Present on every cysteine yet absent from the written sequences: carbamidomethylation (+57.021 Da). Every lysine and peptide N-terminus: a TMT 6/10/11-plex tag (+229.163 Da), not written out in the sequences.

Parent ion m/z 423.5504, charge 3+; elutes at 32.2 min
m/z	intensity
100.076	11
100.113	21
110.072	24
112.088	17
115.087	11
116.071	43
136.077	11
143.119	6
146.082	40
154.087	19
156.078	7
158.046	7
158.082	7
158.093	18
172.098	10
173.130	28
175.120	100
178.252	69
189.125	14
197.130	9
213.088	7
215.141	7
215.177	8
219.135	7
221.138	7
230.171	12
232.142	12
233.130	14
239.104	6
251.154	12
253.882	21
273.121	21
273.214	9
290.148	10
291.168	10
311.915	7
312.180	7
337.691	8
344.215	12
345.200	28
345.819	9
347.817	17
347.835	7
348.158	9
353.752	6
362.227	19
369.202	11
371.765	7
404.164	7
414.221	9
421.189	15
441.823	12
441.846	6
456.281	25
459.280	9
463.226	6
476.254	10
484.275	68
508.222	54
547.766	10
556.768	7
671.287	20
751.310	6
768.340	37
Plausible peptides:
1. DRPYSMDR (prob. 99%)
Modifications: only the fixed ones
Molecular formula: C50[13C]4H86N15[15N]O17S
Theoretical neutral mass: 1267.6182 Da
Precursor mass error: +8.8 ppm
Bonds covered: 7 of 7
Source protein: Argininosuccinate synthase (argG, B8FWX2)
Position in protein: 170-177
Precursor neutral mass: 1267.629 Da
Order not shown by the fragments: none
Annotation:
100.076	11	?
100.113	21	?
110.072	24	?
112.088	17	imm. R-NH3
115.087	11	?
116.071	43	?
136.077	11	imm. Y
143.119	6	?
146.082	40	?
154.087	19	?
156.078	7	?
158.046	7	?
158.082	7	?
158.093	18	y1-NH3
172.098	10	?
173.130	28	?
175.120	100	y1
178.252	69	?
189.125	14	?
197.130	9	?
213.088	7	?
215.141	7	?
215.177	8	?
219.135	7	?
221.138	7	?
230.171	12	tag ion
232.142	12	?
233.130	14	?
239.104	6	?
251.154	12	b2++
253.882	21	?
273.121	21	y2-NH3
273.214	9	?
290.148	10	y2
291.168	10	b3-NH3++
311.915	7	?
312.180	7	?
337.691	8	?
344.215	12	?
345.200	28	b1
345.819	9	?
347.817	17	?
347.835	7	?
348.158	9	PYS internal
353.752	6	?
362.227	19	?
369.202	11	?
371.765	7	?
404.164	7	y3-NH3
414.221	9	?
421.189	15	y3
441.823	12	?
441.846	6	?
456.281	25	?
459.280	9	?
463.226	6	?
476.254	10	?
484.275	68	b2-NH3
508.222	54	y4
547.766	10	b7++
556.768	7	?
671.287	20	y5
751.310	6	y6-NH3
768.340	37	y6

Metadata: The sample originates from Desulfitobacterium hafniense DCB-2. Sample details: strain: DCB-2; material: cells; extract: OFF-Gel peptide fraction; fraction: 10. The digesting enzyme was trypsin. Instrument: Orbitrap Fusion Lumos (fragmentation by HCD).